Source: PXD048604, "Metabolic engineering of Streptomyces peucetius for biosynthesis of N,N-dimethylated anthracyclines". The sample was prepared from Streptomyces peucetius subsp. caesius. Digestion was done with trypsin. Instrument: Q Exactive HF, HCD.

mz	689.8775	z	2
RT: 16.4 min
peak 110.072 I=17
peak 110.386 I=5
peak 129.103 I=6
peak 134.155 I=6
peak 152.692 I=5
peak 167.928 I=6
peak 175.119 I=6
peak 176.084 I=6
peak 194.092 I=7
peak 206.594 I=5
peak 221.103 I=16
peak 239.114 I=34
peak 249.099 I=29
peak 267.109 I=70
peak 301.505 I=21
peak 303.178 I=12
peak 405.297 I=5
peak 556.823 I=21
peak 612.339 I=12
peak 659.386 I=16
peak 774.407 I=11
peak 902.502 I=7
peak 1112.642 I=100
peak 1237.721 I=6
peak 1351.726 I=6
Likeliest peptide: HEPLKDKVEQR
Match confidence: confident, 99%
Lower-ranked matches: -
PTMs: none | Precursor error: +2.9 ppm | Bonds covered: 6 of 10 | Protein: Glucokinase (OGH68_09320, A0ABY6I3V7) | Location: 85-95 | Observed mass: 1377.740 Da | Stretches of unproven order: H1-E2, P3-L4, K7-E9
Matched peaks: y(1) 175.119, y(2) 303.178, y(5) 659.386, y(6) 774.407, y(7) 902.502, y(9) 1112.642, y(9)(2+) 556.823, b(2) 267.109, y(10)-18(2+) 612.339, b(2)-18 249.099, a(2) 239.114, imm. H 110.072